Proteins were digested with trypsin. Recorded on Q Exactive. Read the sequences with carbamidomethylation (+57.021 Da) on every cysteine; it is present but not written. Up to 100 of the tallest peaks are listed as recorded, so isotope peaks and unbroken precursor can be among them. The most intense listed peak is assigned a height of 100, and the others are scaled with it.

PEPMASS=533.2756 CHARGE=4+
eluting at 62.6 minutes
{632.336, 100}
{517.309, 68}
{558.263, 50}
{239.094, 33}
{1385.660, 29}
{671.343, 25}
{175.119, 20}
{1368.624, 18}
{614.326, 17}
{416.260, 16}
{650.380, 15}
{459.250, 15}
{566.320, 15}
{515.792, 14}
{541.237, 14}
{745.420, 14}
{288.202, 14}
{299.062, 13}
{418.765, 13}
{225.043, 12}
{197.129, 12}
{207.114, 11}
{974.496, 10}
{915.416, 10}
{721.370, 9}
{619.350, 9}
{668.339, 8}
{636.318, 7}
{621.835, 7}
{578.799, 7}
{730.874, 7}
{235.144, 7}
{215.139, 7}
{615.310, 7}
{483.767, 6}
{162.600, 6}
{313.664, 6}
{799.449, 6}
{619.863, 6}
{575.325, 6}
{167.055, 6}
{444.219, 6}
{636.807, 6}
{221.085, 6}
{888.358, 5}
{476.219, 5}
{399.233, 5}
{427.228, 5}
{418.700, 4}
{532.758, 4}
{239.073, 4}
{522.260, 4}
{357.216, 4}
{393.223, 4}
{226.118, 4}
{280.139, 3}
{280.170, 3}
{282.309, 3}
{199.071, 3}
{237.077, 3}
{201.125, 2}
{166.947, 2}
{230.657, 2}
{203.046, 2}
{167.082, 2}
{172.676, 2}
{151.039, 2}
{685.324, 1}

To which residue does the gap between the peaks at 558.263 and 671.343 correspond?
The spacing of 113.080 matches leucine or isoleucine (L/I), whose residue mass is 113.084.

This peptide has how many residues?
20 amino acid residues.

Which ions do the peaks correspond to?
175.12  y1
288.20  y2
416.26  y3
517.31  y4
632.34  y5
745.42  y6
974.50  y8
444.22  b6
558.26  b7
671.34  b8
915.42  b10
522.26  b11++
578.80  b12++
636.32  b13++
1385.66  b14
399.23  y3-NH3
614.33  y5-H2O
615.31  y5-NH3
721.37  y12-H2O++
226.12  b3-NH3
541.24  b7-NH3
1368.62  b14-NH3
357.22  internal DKI

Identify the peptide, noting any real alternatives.
KGGGSGNLEDKIDNLDTQIR [0.99]